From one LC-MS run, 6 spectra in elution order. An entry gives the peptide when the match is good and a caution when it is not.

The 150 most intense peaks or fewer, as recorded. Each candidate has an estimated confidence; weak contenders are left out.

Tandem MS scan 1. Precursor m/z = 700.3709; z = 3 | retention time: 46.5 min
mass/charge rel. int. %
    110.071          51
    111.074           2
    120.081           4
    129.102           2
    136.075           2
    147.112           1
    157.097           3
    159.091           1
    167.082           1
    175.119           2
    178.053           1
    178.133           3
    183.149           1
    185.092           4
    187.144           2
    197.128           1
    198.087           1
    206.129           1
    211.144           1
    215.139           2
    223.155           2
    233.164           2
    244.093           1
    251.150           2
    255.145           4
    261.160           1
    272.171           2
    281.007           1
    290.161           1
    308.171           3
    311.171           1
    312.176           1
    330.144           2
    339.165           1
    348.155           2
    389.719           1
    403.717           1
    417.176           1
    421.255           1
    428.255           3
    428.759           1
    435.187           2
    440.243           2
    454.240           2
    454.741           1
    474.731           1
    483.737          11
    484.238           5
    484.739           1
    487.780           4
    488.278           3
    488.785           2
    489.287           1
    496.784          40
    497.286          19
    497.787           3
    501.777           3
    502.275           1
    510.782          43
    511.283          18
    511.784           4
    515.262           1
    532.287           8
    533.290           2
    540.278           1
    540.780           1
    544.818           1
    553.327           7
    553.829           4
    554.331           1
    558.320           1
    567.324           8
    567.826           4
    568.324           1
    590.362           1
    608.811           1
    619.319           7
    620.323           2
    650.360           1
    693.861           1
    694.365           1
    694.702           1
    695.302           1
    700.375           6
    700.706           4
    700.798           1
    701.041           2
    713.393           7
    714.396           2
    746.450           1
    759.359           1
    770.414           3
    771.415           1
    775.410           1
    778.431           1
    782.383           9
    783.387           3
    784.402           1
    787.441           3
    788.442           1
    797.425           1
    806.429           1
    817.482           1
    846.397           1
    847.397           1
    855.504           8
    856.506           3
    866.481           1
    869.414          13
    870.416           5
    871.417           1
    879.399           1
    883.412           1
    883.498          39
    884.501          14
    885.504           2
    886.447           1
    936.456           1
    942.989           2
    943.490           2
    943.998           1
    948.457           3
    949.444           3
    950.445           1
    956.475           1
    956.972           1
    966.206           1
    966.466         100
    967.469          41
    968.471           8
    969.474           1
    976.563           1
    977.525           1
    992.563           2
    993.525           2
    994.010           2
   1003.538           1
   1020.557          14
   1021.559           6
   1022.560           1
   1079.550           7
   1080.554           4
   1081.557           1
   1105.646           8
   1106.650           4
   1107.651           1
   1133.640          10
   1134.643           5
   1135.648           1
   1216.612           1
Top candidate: LTLNRN[Deamidated]GLHLPSYSPYPR
Match probability: 0.90
Also possible: LTLN[Deamidated]RNGLHLPSYSPYPR (0.05)
Calculated mass: 2098.0960 Da
Intensity explained: 80%
Bond coverage: 13 of 17
Measured neutral mass: 2098.091 Da
Ions assigned, taking the likeliest candidate: 175.119 (y1), 272.171 (y2), 532.287 (y4), 619.319 (y5), 782.383 (y6), 869.414 (y7), 966.466 (y8), 483.737 (y8 2+), 1079.550 (y9), 540.278 (y9 2+), 1216.612 (y10), 608.811 (y10 2+), 693.861 (y12 2+), 886.447 (y15 2+), 942.989 (y16 2+), 215.139 (b2), 713.393 (b6), 770.414 (b7), 883.498 (b8), 1020.557 (b9), 510.782 (b9 2+), 1133.640 (b10), 567.324 (b10 2+), 255.145 (y2-NH3), 515.262 (y4-NH3), 948.457 (y8-H2O), 949.444 (y8-NH3), 474.731 (y8-H2O 2+), 197.128 (b2-H2O), 1003.538 (b9-NH3), 501.777 (b9-H2O 2+), 558.320 (b10-H2O 2+), 650.360 (b12-H2O 2+), 775.410 (b14-H2O 2+), 187.144 (a2), 855.504 (a8), 992.563 (a9), 1105.646 (a10), 694.365 (p-H2O 3+), 700.375 (p 3+), 157.097 (int(PS-CO)), 167.082 (int(PS-H2O)), 183.149 (int(LP-CO)), 185.092 (int(PS)), 211.144 (int(LP)), 223.155 (int(LH-CO)), 251.150 (int(LH)), 308.171 (int(GLH)), 330.144 (int(PSY-H2O)), 348.155 (int(PSY)), 421.255 (int(GLHL)), 435.187 (int(PSYS)), 695.302 (int(PSYSPY)), 110.071 (imm(H)), 136.075 (imm(Y)), 111.074 (imm(H) isotope), 484.238 (y8 2+ isotope), 484.739 (y8 2+ 2nd isotope), 502.275 (b9-H2O 2+ isotope), 511.283 (b9 2+ isotope), 511.784 (b9 2+ 2nd isotope), 533.290 (y4 isotope), 540.780 (y9 2+ isotope), 567.826 (b10 2+ isotope), 568.324 (b10 2+ 2nd isotope), 620.323 (y5 isotope), 694.702 (p-H2O 3+ isotope), 700.706 (p 3+ isotope), 701.041 (p 3+ 2nd isotope), 714.396 (b6 isotope), 771.415 (b7 isotope), 783.387 (y6 isotope), 856.506 (a8 isotope), 870.416 (y7 isotope), 871.417 (y7 2nd isotope), 884.501 (b8 isotope), 885.504 (b8 2nd isotope), 943.490 (y16 2+ isotope), 943.998 (y16 2+ 2nd isotope), 950.445 (y8-NH3 isotope), 967.469 (y8 isotope), 968.471 (y8 2nd isotope), 969.474 (y8 3rd isotope), 1021.559 (b9 isotope), 1022.560 (b9 2nd isotope), 1080.554 (y9 isotope), 1081.557 (y9 2nd isotope), 1106.650 (a10 isotope), 1107.651 (a10 2nd isotope), 1134.643 (b10 isotope), 1135.648 (b10 2nd isotope)

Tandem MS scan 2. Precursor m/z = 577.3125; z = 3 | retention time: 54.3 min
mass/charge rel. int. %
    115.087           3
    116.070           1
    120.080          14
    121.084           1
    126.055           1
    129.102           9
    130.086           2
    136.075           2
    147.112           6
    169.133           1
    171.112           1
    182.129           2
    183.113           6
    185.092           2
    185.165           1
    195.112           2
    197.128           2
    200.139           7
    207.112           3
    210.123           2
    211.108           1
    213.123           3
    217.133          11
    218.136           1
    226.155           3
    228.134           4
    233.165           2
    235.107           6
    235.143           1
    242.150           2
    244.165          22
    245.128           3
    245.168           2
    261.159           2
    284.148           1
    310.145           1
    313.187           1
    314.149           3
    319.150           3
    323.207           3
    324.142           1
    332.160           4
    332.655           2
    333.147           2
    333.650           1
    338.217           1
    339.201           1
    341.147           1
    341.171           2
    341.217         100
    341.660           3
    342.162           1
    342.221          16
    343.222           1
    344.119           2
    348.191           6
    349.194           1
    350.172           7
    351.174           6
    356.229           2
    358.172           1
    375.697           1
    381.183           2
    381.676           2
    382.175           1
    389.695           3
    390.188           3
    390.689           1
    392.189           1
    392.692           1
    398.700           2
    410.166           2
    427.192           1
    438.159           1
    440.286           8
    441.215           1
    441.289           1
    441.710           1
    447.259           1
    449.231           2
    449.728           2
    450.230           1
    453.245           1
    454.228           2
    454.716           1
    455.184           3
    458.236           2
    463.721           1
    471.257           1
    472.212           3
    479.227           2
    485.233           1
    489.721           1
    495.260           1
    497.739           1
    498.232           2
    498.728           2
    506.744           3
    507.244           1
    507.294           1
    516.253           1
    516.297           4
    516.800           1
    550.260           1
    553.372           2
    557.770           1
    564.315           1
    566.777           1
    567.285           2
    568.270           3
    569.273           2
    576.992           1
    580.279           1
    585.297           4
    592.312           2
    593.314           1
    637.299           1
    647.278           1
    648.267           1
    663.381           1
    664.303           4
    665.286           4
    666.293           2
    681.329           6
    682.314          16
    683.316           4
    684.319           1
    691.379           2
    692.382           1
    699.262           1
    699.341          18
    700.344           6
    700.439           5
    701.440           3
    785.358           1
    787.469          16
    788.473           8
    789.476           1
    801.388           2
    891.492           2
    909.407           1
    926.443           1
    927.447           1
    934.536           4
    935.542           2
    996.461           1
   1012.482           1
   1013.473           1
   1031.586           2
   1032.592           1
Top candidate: QVKN[Deamidated]NNPFSFLVPPK
Match probability: 0.95
Also possible: none
Calculated mass: 1728.9199 Da
Intensity explained: 80%
Bond coverage: 13 of 14
Measured neutral mass: 1728.916 Da
Ions assigned: 147.112 (y1), 244.165 (y2), 341.217 (y3), 171.112 (y3 2+), 440.286 (y4), 553.372 (y5), 700.439 (y6), 787.469 (y7), 934.536 (y8), 1031.586 (y9), 516.297 (y9 2+), 228.134 (b2), 356.229 (b3), 471.257 (b4), 585.297 (b5), 699.341 (b6), 350.172 (b6 2+), 398.700 (b7 2+), 129.102 (y1-H2O), 130.086 (y1-NH3), 226.155 (y2-H2O), 323.207 (y3-H2O), 507.294 (y9-H2O 2+), 564.315 (y10-H2O 2+), 210.123 (b2-H2O), 211.108 (b2-NH3), 338.217 (b3-H2O), 339.201 (b3-NH3), 453.245 (b4-H2O), 454.228 (b4-NH3), 567.285 (b5-H2O), 568.270 (b5-NH3), 284.148 (b5-H2O 2+), 681.329 (b6-H2O), 682.314 (b6-NH3), 341.171 (b6-H2O 2+), 341.660 (b6-NH3 2+), 389.695 (b7-H2O 2+), 390.188 (b7-NH3 2+), 926.443 (b8-NH3), 463.721 (b8-NH3 2+), 1012.482 (b9-H2O), 506.744 (b9-H2O 2+), 580.279 (b10-H2O 2+), 200.139 (a2), 169.133 (int(VP-CO)), 195.112 (int(PP)), 197.128 (int(VP)), 207.112 (int(FS-CO)), 217.133 (int(PF-CO)), 233.165 (int(FL-CO)), 235.107 (int(FS)), 245.128 (int(PF)), 261.159 (int(FL)), 314.149 (int(PFS-H2O)), 332.160 (int(PFS)), 344.119 (int(N[Deamidated]NN)), 348.191 (int(SFL)), 358.172 (int(KN[Deamidated]N)), 382.175 (int(FSF)), 447.259 (int(SFLV)), 472.212 (int(KN[Deamidated]NN)), 479.227 (int(PFSF)), 495.260 (int(FSFL)), 592.312 (int(PFSFL)), 691.379 (int(PFSFLV)), 120.080 (imm(F)), 121.084 (imm(F) isotope), 218.136 (int(PF-CO) isotope), 245.168 (y2 isotope), 342.162 (b6-NH3 2+ isotope), 342.221 (y3 isotope), 343.222 (y3 2nd isotope), 349.194 (int(SFL) isotope), 390.689 (b7-NH3 2+ isotope), 441.289 (y4 isotope), 507.244 (b9-H2O 2+ isotope), 516.800 (y9 2+ isotope), 569.273 (b5-NH3 isotope), 593.314 (int(PFSFL) isotope), 683.316 (b6-NH3 isotope), 684.319 (b6-NH3 2nd isotope), 692.382 (int(PFSFLV) isotope), 700.344 (b6 isotope), 701.440 (y6 isotope), 788.473 (y7 isotope), 789.476 (y7 2nd isotope), 927.447 (b8-NH3 isotope), 935.542 (y8 isotope), 1032.592 (y9 isotope)

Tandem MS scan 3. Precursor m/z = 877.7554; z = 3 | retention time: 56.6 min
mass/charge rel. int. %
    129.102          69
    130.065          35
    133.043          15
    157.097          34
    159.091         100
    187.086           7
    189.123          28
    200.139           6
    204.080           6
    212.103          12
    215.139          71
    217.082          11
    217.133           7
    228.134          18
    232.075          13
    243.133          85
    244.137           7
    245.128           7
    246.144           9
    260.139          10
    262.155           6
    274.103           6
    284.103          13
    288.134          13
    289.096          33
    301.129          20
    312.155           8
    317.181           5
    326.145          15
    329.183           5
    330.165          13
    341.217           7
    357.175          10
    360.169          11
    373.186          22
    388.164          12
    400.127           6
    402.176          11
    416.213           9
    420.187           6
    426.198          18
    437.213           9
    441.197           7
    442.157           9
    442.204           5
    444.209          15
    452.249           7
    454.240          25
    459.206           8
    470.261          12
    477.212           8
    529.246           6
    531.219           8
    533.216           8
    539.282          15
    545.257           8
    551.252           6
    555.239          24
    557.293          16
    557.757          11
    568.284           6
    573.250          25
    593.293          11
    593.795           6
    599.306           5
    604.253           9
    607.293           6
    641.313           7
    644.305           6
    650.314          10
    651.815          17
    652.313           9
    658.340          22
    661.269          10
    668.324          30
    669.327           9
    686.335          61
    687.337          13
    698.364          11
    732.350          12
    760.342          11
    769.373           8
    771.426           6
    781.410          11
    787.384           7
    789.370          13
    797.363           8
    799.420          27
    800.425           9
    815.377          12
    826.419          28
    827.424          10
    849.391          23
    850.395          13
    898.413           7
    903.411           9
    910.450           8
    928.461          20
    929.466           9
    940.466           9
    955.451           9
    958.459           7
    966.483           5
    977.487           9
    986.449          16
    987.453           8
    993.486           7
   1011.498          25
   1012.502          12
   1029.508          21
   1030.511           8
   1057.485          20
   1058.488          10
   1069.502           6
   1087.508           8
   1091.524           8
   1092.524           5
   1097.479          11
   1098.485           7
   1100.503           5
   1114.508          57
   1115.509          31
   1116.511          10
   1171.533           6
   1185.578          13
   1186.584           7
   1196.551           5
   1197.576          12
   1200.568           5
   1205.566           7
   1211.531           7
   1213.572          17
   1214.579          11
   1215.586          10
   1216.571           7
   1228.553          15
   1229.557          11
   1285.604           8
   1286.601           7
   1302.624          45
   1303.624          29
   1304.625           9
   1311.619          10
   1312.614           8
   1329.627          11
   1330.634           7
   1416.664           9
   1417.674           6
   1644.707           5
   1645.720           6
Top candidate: IESEGGLIETWNPNNKPFQC[Carbamidomethyl]AGVA
Match probability: 0.99
Also possible: none
Calculated mass: 2630.2435 Da
Intensity explained: 64%
Bond coverage: 19 of 23
Measured neutral mass: 2630.244 Da
Ions assigned: 189.123 (y2), 246.144 (y3), 317.181 (y4), 477.212 (y5), 849.391 (y8), 977.487 (y9), 1091.524 (y10), 1205.566 (y11), 1302.624 (y12), 651.815 (y12 2+), 1416.664 (y13), 243.133 (b2), 330.165 (b3), 459.206 (b4), 573.250 (b6), 686.335 (b7), 799.420 (b8), 928.461 (b9), 1029.508 (b10), 1329.627 (b12), 940.466 (b17 2+), 228.134 (y3-H2O), 1285.604 (y12-NH3), 312.155 (b3-H2O), 441.197 (b4-H2O), 555.239 (b6-H2O), 668.324 (b7-H2O), 781.410 (b8-H2O), 910.450 (b9-H2O), 1011.498 (b10-H2O), 1197.576 (b11-H2O), 1311.619 (b12-H2O), 1069.502 (b19-NH3 2+), 215.139 (a2), 545.257 (a6), 658.340 (a7), 771.426 (a8), 129.102 (int(GV-CO)), 157.097 (int(GV)), 204.080 (int(C[Carbamidomethyl]A-CO)), 212.103 (int(NP)), 217.082 (int(ES)), 217.133 (int(PF-CO)), 232.075 (int(C[Carbamidomethyl]A)), 245.128 (int(PF)), 260.139 (int(TW-CO)), 274.103 (int(SEG)), 288.134 (int(TW)), 289.096 (int(QC[Carbamidomethyl])), 301.129 (int(WN)), 326.145 (int(NPN)), 341.217 (int(GGLI)), 357.175 (int(EGGL)), 373.186 (int(PFQ)), 388.164 (int(C[Carbamidomethyl]AGV)), 402.176 (int(TWN)), 454.240 (int(PNNK)), 531.219 (int(ETWN)), 533.216 (int(PFQC[Carbamidomethyl])), 604.253 (int(PFQC[Carbamidomethyl]A)), 698.364 (int(PNNKPF)), 133.043 (imm(C(cam))), 159.091 (imm(W)), 244.137 (b2 isotope), 652.313 (y12 2+ isotope), 669.327 (b7-H2O isotope), 687.337 (b7 isotope), 800.425 (b8 isotope), 850.395 (y8 isotope), 929.466 (b9 isotope), 1012.502 (b10-H2O isotope), 1030.511 (b10 isotope), 1092.524 (y10 isotope), 1286.601 (y12-NH3 isotope), 1303.624 (y12 isotope), 1304.625 (y12 2nd isotope), 1312.614 (b12-H2O isotope), 1330.634 (b12 isotope), 1417.674 (y13 isotope)

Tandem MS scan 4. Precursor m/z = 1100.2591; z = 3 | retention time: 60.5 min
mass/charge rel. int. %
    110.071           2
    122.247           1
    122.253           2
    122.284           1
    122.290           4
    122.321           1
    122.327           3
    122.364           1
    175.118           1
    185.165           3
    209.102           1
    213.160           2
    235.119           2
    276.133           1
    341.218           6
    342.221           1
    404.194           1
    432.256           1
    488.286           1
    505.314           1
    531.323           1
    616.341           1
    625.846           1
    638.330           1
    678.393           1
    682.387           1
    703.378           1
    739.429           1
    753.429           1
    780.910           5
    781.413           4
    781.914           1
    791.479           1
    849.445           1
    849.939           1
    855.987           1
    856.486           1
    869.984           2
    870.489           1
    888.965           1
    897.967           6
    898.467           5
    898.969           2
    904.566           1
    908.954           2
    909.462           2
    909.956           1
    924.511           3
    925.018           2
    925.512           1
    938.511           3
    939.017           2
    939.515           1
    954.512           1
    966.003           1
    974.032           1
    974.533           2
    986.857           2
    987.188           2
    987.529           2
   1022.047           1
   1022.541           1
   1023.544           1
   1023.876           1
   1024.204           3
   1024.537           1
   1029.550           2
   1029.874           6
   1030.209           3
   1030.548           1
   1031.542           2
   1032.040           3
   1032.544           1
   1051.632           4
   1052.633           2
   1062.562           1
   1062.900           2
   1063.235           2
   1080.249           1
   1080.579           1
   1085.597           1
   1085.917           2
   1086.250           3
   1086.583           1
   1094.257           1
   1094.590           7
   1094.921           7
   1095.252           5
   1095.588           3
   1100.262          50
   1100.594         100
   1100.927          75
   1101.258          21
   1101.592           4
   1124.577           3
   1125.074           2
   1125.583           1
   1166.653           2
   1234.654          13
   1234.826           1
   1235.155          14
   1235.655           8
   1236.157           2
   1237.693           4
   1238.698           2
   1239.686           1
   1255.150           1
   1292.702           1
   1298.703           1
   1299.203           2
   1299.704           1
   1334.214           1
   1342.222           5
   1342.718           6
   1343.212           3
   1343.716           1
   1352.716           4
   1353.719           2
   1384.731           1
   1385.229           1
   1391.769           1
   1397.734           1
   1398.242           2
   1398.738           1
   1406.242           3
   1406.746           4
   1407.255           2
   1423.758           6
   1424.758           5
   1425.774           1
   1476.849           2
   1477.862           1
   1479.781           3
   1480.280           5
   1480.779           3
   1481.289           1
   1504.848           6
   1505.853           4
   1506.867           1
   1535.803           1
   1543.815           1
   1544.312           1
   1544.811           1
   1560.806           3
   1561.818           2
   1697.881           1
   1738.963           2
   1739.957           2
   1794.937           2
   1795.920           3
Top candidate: no reliable match
Measured neutral mass: 3297.755 Da

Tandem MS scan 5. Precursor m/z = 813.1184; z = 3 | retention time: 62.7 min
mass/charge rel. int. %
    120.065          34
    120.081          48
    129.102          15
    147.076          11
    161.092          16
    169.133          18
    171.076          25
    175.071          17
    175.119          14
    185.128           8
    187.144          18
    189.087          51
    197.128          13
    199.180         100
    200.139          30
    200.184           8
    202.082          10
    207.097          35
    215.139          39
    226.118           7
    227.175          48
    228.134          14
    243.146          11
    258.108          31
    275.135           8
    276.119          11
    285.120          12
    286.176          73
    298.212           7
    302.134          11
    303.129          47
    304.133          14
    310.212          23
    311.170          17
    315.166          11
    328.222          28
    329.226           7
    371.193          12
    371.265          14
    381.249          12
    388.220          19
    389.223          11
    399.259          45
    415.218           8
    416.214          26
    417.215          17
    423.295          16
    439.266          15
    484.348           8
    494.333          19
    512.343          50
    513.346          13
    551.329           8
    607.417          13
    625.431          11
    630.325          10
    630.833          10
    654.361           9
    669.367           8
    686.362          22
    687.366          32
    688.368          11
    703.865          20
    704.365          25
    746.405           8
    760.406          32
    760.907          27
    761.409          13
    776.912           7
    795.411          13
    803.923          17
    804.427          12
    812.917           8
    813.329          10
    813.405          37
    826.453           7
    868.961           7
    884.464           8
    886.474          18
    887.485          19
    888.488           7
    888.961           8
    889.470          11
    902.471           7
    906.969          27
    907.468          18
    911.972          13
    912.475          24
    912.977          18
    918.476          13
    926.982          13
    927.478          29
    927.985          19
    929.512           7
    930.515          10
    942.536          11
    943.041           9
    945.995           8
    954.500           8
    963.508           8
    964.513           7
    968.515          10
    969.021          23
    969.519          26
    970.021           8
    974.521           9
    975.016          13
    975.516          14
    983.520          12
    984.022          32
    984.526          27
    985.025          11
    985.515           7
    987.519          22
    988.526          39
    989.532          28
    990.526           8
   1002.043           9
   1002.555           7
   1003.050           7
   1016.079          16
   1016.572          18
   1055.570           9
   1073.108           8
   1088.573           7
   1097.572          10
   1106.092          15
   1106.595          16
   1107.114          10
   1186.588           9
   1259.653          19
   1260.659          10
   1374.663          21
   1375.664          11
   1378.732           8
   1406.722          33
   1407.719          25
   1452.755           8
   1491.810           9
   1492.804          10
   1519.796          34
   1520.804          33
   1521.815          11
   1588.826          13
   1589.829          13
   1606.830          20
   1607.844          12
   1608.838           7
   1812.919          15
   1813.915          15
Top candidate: LITLAIPVNKPGRFESFFLSST
Match probability: 0.90
Also possible: none
Calculated mass: 2436.3417 Da
Intensity explained: 35%
Bond coverage: 9 of 21
Measured neutral mass: 2436.333 Da
Ions assigned: 120.065 (y1), 207.097 (y2), 1374.663 (y12), 1812.919 (y16), 906.969 (y16 2+), 963.508 (y17 2+), 1055.570 (y19 2+), 1106.092 (y20 2+), 227.175 (b2), 328.222 (b3), 512.343 (b5), 625.431 (b6), 942.536 (b17 2+), 1016.079 (b18 2+), 189.087 (y2-H2O), 276.119 (y3-H2O), 954.500 (y17-H2O 2+), 1097.572 (y20-NH3 2+), 310.212 (b3-H2O), 423.295 (b4-H2O), 494.333 (b5-H2O), 607.417 (b6-H2O), 1107.114 (b20-H2O 2+), 199.180 (a2), 484.348 (a5), 286.176 (int(TLA)), 298.212 (int(LAI)), 311.170 (int(PVN)), 381.249 (int(AIPV)), 399.259 (int(ITLA)), 439.266 (int(PVNK)), 120.081 (imm(F)), 200.184 (a2 isotope), 329.226 (b3 isotope), 513.346 (b5 isotope), 907.468 (y16 2+ isotope), 943.041 (b17 2+ isotope), 1016.572 (b18 2+ isotope), 1106.595 (y20 2+ isotope), 1375.664 (y12 isotope), 1813.915 (y16 isotope)

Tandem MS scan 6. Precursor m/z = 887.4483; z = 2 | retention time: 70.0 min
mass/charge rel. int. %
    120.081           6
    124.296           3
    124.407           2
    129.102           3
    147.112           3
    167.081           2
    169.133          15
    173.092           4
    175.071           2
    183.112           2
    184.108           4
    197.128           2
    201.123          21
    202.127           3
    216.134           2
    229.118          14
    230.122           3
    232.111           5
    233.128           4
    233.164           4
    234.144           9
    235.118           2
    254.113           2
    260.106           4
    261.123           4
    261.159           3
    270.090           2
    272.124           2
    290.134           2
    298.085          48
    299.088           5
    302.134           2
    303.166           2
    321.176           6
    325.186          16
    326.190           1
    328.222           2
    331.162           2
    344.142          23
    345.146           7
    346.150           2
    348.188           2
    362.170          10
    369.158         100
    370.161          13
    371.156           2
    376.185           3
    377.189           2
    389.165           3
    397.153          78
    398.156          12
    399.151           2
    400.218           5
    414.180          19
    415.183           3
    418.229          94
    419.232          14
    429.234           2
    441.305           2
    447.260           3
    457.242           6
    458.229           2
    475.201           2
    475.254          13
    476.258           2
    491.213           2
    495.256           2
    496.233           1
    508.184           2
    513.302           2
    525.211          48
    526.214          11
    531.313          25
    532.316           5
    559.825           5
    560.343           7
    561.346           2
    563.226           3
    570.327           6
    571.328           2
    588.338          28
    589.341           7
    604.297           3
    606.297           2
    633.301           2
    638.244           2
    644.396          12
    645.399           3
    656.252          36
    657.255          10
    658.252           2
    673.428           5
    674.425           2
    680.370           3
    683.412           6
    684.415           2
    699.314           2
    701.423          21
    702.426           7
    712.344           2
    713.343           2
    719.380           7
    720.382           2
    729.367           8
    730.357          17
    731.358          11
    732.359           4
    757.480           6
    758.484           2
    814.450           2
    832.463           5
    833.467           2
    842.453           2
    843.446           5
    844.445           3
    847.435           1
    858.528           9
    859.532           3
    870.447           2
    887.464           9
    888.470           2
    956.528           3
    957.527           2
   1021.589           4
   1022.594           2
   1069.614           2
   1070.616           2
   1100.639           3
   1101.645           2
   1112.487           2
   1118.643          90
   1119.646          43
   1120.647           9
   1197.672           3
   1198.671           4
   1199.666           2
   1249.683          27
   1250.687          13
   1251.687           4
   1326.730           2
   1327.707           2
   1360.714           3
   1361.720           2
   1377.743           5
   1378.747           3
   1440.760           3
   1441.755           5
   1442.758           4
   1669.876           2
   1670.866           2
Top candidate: C[Pyro-carbamidomethyl]GPVQMPYTLLLPSSK
Match probability: 0.70
Also possible: none
Measured neutral mass: 1772.882 Da
Ions assigned: 147.112 (y1), 234.144 (y2), 321.176 (y3), 418.229 (y4), 531.313 (y5), 644.396 (y6), 757.480 (y7), 858.528 (y8), 1021.589 (y9), 1118.643 (y10), 559.825 (y10 2+), 1249.683 (y11), 1377.743 (y12), 298.085 (b3), 397.153 (b4), 525.211 (b5), 656.252 (b6), 129.102 (y1-H2O), 216.134 (y2-H2O), 303.166 (y3-H2O), 400.218 (y4-H2O), 513.302 (y5-H2O), 1100.639 (y10-H2O), 1360.714 (y12-NH3), 680.370 (y12-H2O 2+), 508.184 (b5-NH3), 638.244 (b6-H2O), 1112.487 (b10-H2O), 270.090 (a3), 369.158 (a4), 169.133 (int(PV-CO)), 175.071 (int(SS)), 197.128 (int(PV)), 232.111 (int(QM-CO)), 233.128 (int(PY-CO)), 254.113 (int(PSS-H2O)), 260.106 (int(QM)), 261.123 (int(PY)), 272.124 (int(PSS)), 325.186 (int(PVQ)), 328.222 (int(TLL)), 362.170 (int(PYT)), 441.305 (int(TLLL)), 475.254 (int(PYTL)), 588.338 (int(PYTLL)), 701.423 (int(PYTLLL)), 299.088 (b3 isotope), 326.190 (int(PVQ) isotope), 370.161 (a4 isotope), 398.156 (b4 isotope), 419.232 (y4 isotope), 476.258 (int(PYTL) isotope), 526.214 (b5 isotope), 532.316 (y5 isotope), 589.341 (int(PYTLL) isotope), 645.399 (y6 isotope), 657.255 (b6 isotope), 658.252 (b6 2nd isotope), 702.426 (int(PYTLLL) isotope), 758.484 (y7 isotope), 859.532 (y8 isotope), 1022.594 (y9 isotope), 1101.645 (y10-H2O isotope), 1119.646 (y10 isotope), 1120.647 (y10 2nd isotope), 1250.687 (y11 isotope), 1251.687 (y11 2nd isotope), 1361.720 (y12-NH3 isotope), 1378.747 (y12 isotope)

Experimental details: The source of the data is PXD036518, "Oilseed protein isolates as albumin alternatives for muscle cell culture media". The sample: organism: Glycine max; material: soybean protein isolate; extract: alkaline extraction, acid precipitation, soluble at pH 7.2, ultrafiltration 3 kDa. Digested with trypsin. Instrument = Orbitrap Exploris 480; fragmentation = HCD.